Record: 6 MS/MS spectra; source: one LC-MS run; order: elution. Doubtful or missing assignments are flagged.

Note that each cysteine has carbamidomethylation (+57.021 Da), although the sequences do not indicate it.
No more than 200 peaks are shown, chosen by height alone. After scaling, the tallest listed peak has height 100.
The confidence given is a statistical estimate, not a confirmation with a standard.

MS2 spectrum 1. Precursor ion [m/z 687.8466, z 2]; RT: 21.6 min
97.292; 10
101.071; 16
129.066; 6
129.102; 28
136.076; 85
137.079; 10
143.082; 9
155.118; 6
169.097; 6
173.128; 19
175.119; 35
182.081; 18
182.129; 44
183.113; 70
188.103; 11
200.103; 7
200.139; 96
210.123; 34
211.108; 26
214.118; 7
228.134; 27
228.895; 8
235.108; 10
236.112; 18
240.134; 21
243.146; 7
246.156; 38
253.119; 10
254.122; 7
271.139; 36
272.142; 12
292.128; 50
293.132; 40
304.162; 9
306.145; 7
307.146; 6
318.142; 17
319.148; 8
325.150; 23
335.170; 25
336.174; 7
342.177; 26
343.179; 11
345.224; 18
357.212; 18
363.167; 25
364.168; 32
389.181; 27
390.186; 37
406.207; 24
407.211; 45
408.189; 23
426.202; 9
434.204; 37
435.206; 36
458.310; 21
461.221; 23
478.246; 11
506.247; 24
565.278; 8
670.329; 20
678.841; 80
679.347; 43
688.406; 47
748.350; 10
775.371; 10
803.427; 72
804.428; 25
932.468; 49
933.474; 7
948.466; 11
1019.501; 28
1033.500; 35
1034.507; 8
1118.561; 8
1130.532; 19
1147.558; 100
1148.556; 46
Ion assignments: 101.07 [a(1)], 175.12 [y(1)], 200.14 [a(2)], 210.12 [b(2)-H2O], 211.11 [b(2)-NH3], 214.12 [int(VN)], 228.13 [b(2)], 246.16 [y(2)], 325.15 [b(3)-NH3], 342.18 [b(3)], 343.18 [b(3)+i], 345.22 [y(3)], 426.20 [b(4)-NH3], 458.31 [y(4)], 565.28 [y(10)-H2O^2], 678.84 [precursor-H2O^2], 679.35 [precursor-H2O^2+i], 803.43 [y(7)], 804.43 [y(7)+i], 932.47 [y(8)], 933.47 [y(8)+i], 1130.53 [y(10)-NH3], 1147.56 [y(10)], 1148.56 [y(10)+i]
Putative IDs:
  QVNTEDTELVAR | secure
Chemical formula: C56H95N17O23; Monoisotopic mass: 1373.6787 Da; Precursor mass error: -0.0 ppm; Species: Caulobacter vibrioides; Observed mass: 1373.679 Da; Residues whose order the peaks leave open: Q1-V2, D6-E8

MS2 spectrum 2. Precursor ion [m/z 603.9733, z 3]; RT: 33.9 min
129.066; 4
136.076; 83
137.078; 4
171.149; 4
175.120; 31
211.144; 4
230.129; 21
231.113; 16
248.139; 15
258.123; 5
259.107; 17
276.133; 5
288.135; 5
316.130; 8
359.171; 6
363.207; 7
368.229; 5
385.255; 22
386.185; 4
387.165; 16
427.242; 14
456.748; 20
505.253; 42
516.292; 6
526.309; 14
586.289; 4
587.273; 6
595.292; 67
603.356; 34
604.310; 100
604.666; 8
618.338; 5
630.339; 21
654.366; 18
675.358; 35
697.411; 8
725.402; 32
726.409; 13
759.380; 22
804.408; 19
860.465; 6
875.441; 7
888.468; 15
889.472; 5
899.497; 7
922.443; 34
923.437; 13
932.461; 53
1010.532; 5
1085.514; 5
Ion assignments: 136.08 [immonium Y], 137.08 [immonium Y+i], 175.12 [y(1)], 211.14 [int(PL)], 363.21 [b(7)^2], 368.23 [y(3)-NH3], 385.26 [y(3)], 427.24 [b(4)], 516.29 [y(4)], 526.31 [b(5)], 630.34 [y(5)], 654.37 [b(6)], 697.41 [a(7)], 725.40 [b(7)], 726.41 [b(7)+i], 759.38 [y(6)], 888.47 [b(8)], 889.47 [b(8)+i], 922.44 [y(7)], 1085.51 [y(8)]
Putative IDs:
  RQAAVQAYYENMPLR | secure
Chemical formula: C79H124N24O23S; Monoisotopic mass: 1808.8992 Da; Precursor mass error: -0.6 ppm; Species: Caulobacter vibrioides; Observed mass: 1808.898 Da; Residues whose order the peaks leave open: R1-A4, P13-L14

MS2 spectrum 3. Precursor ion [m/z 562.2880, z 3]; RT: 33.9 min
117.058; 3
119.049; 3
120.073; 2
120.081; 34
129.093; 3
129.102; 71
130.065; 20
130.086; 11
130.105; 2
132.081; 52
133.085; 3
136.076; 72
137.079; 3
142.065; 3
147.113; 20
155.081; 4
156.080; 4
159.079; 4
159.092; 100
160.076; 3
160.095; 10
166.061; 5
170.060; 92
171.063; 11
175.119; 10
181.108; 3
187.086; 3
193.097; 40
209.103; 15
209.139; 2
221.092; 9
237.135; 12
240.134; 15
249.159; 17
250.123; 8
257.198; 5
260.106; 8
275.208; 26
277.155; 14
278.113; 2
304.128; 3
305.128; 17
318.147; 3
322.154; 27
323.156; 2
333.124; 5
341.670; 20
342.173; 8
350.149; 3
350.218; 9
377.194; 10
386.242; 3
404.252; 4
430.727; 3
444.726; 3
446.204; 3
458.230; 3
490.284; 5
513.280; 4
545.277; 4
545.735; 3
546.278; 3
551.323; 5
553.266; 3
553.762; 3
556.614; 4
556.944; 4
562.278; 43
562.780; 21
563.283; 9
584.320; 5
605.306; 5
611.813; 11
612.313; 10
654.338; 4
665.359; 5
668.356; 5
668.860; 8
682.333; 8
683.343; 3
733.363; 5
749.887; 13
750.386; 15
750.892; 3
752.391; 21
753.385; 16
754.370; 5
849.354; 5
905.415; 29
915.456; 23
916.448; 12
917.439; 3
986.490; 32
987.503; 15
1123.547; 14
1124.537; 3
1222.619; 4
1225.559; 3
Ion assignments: 120.08 [immonium F], 129.10 [y(1)-H2O], 130.09 [y(1)-NH3], 130.11 [y(1)-H2O+i], 136.08 [immonium Y], 137.08 [immonium Y+i], 147.11 [y(1)], 159.09 [immonium W], 160.10 [immonium W+i], 181.11 [int(HA-CO)], 209.10 [int(HA)], 209.14 [int(VH-CO)], 237.14 [int(VH)], 249.16 [int(YI-CO)], 257.20 [y(2)-H2O], 275.21 [y(2)], 277.16 [int(YI)], 322.15 [a(2)], 323.16 [a(2)+i], 350.15 [b(2)], 350.22 [int(IVH)], 386.24 [y(3)-H2O], 404.25 [y(3)], 458.23 [y(7)^2], 513.28 [int(YIVH)], 551.32 [y(4)], 553.76 [y(9)-NH3^2], 556.61 [precursor-NH3^3], 556.94 [precursor-NH3^3+i], 611.81 [y(10)^2], 612.31 [y(10)^2+i], 665.36 [y(5)], 668.36 [y(11)^2], 749.89 [y(12)^2], 750.39 [y(12)^2+i], 750.89 [y(12)^2+2i], 752.39 [y(6)], 915.46 [y(7)], 986.49 [y(8)], 1123.55 [y(9)], 1222.62 [y(10)]
Putative IDs:
  WYIVHAYSNFEKK | secure
Chemical formula: C82H113N19O20; Monoisotopic mass: 1683.8409 Da; Precursor mass error: +0.7 ppm; Species: Caulobacter vibrioides; Observed mass: 1683.842 Da; Residues whose order the peaks leave open: none
Probably mixed in: GYGDQDLAMR, 2+, precursor 563.25. Ions: 175.12 [y(1)], 221.09 [b(2)], 278.11 [b(3)], 377.19 [y(3)], 605.31 [y(5)], 733.36 [y(6)], 905.42 [y(8)]

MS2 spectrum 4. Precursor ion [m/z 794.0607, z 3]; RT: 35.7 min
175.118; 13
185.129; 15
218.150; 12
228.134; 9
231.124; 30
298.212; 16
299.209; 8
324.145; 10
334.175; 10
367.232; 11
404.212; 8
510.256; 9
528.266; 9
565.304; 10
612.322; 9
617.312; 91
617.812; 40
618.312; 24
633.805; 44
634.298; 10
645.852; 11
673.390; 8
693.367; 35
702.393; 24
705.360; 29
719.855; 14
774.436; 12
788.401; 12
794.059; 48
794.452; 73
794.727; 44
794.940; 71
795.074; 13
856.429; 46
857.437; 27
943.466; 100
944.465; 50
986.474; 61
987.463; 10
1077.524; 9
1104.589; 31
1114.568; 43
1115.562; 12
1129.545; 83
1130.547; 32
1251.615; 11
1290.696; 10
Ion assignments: 175.12 [y(1)], 228.13 [b(2)], 324.15 [int(HW)], 334.18 [int(SFV)], 565.30 [y(5)], 617.31 [b(10)-H2O^2], 617.81 [b(10)-H2O^2+i], 618.31 [b(10)-H2O^2+2i], 633.81 [y(11)^2], 693.37 [y(7)], 794.06 [precursor^3], 856.43 [y(8)], 857.44 [y(8)+i], 943.47 [y(9)], 944.47 [y(9)+i], 986.47 [b(8)], 1114.57 [b(9)], 1129.55 [y(10)], 1130.55 [y(10)+i], 1251.62 [b(10)]
Putative IDs:
  LNMNLREDKHWSYGAGSFVR | probable
Chemical formula: C105H158N32O30S; Monoisotopic mass: 2379.1542 Da; Precursor mass error: +2.5 ppm; Species: Caulobacter vibrioides; Observed mass: 2379.160 Da; Residues whose order the peaks leave open: L1-N2, M3-D8, G14-A15, G16-V19

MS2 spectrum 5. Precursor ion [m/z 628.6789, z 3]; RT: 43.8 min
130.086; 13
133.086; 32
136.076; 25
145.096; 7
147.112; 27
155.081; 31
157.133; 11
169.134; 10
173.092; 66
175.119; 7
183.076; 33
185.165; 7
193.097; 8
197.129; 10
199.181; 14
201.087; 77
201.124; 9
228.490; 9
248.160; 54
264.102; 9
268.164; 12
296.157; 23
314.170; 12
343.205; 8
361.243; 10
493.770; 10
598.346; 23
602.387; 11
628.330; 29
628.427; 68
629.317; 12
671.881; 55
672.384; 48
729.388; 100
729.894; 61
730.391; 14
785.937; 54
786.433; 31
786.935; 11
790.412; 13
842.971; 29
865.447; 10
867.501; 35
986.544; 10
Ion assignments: 130.09 [y(1)-NH3], 147.11 [y(1)], 173.09 [a(2)], 183.08 [b(2)-H2O], 201.09 [b(2)], 248.16 [y(2)], 296.16 [b(3)-H2O], 314.17 [b(3)], 361.24 [y(3)], 598.35 [y(10)^2], 602.39 [y(5)], 671.88 [y(11)^2], 672.38 [y(11)^2+i], 729.39 [y(12)^2], 729.89 [y(12)^2+i], 730.39 [y(12)^2+2i], 785.94 [y(13)^2], 786.43 [y(13)^2+i], 786.94 [y(13)^2+2i], 867.50 [y(7)]
Putative IDs:
  EALLDFAEKHQIQITK | secure
Chemical formula: C85H138N22O26; Monoisotopic mass: 1883.0153 Da; Precursor mass error: -0.2 ppm; Species: Caulobacter vibrioides; Observed mass: 1883.015 Da; Residues whose order the peaks leave open: E1-A2, A7-K9, H10-Q11, I12-Q13

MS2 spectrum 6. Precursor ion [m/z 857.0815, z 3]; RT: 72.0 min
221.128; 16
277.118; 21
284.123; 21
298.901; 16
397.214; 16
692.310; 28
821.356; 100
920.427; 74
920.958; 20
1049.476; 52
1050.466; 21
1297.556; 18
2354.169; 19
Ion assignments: 277.12 [int(FE)], 284.12 [int(PAD)], 692.31 [y(6)], 821.36 [y(7)], 920.43 [y(8)], 1049.48 [y(9)]
Putative IDs:
  EKSPADLLAFAETFEVENANSMR | uncertain
Observed mass: 2568.223 Da

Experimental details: The sample is from Caulobacter vibrioides. The study maps protein interaction partners of the cell-division regulator DipM and its autolysin targets in Caulobacter crescentus by crosslinking co-immunoprecipitation and mass spectrometry. These runs belong to the SdpA-FLAG bait experiment, in which the FLAG-tagged lytic transglycosylase SdpA is compared with an untagged SdpA control strain. Formaldehyde-crosslinked cells grown in M2G with xylose were lysed (French press, Triton X-100), anti-FLAG magnetic bead pull-down, on-bead trypsin digestion, C18 cleanup, LC-MS/MS on Q Exactive Plus. Enzyme used for proteolysis: trypsin. For these measurements the instrument was Q Exactive Plus and fragmentation was done by HCD.